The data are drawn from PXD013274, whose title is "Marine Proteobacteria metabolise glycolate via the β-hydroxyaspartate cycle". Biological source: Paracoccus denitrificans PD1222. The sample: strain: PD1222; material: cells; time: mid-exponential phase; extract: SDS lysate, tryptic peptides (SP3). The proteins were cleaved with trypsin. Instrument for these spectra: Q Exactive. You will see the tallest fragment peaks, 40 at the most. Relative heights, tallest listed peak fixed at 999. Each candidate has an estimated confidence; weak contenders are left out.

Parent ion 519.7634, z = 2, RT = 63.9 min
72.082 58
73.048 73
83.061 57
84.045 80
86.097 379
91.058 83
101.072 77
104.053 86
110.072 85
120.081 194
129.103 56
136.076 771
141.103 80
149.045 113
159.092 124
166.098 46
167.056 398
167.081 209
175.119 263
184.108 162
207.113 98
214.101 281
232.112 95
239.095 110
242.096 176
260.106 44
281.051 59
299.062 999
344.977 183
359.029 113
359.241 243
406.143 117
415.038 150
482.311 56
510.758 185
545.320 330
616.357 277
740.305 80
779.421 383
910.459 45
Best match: QMYAWAIR (confidence 0.99)
Chemical formula: C48H71N13O11S; Share of listed intensity explained: 50%; Bonds covered: 6 of 7; Protein match: Crotonyl-CoA reductase (Pden_3873, A1B8U5); Protein's organism: Paracoccus denitrificans
Peak labels:
imm(Q-NH3)	84.045
imm(L/I)	86.097
a1	101.072
imm(M)	104.053
imm(Y)	136.076
imm(W)	159.092
y1	175.119
a2	232.112
b2-H2O	242.096
b2	260.106
y3	359.241
b3-NH3	406.143
precursor-H2O(2+)	510.758
y4	545.320
y5	616.357
y6	779.421
y7	910.459